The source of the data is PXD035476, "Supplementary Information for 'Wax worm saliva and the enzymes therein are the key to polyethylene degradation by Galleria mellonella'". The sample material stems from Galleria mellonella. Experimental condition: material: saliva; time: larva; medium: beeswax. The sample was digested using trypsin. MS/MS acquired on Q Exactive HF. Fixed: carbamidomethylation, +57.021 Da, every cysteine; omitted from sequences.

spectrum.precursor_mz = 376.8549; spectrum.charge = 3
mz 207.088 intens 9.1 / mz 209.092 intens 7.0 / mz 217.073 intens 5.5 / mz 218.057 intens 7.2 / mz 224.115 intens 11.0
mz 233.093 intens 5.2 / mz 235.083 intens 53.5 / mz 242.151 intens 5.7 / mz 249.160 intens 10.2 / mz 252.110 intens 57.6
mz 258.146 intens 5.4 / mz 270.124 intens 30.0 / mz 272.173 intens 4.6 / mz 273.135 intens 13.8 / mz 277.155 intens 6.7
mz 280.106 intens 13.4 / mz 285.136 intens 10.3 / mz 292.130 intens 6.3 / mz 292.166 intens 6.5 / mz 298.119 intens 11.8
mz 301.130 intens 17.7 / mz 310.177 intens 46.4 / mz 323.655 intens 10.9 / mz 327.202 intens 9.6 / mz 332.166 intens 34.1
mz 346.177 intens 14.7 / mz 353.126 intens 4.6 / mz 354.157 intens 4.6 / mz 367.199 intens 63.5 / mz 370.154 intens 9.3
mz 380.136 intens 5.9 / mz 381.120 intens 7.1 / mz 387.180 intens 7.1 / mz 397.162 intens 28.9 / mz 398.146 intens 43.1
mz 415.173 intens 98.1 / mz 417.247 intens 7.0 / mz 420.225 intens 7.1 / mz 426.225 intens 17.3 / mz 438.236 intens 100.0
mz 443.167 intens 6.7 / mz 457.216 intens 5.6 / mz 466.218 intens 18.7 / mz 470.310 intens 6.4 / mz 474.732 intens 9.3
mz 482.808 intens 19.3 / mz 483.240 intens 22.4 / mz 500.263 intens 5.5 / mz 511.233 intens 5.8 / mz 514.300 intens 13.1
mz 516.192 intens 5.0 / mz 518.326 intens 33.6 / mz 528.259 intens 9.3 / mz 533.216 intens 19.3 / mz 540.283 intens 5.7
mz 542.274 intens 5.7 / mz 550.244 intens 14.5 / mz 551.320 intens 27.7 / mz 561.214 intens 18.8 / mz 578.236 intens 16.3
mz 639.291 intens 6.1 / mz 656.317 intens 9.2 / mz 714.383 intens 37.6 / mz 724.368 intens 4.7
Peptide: YNHYLAGYK, 0.99
Modified residues: none; Elemental formula: C54H73N13O14; Error: +2.5 ppm; Share of listed intensity explained: 59%; Backbone bonds with an ion: 6 of 8; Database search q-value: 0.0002; Source protein: Uncharacterized protein LOC113523245 isoform X1 (LOC113523245, A0A6J1X9H4); Stretches of unproven order: Y1-N2, Y8-K9
Matched peaks: 310.177 y2, 367.199 y3, 438.236 y4, 551.320 y5, 714.383 y6, 426.225 y7++, 415.173 b3, 578.236 b4, 292.166 y2-H2O, 420.225 y4-H2O, 474.732 y8-NH3++, 397.162 b3-H2O, 398.146 b3-NH3, 561.214 b4-NH3, 387.180 a3, 550.244 a4, 224.115 internal NH-CO, 242.151 internal LAG, 249.160 internal YL-CO, 252.110 internal NH, 273.135 internal HY-CO, 277.155 internal YL, 292.130 internal AGY, 301.130 internal HY, 528.259 internal NHYL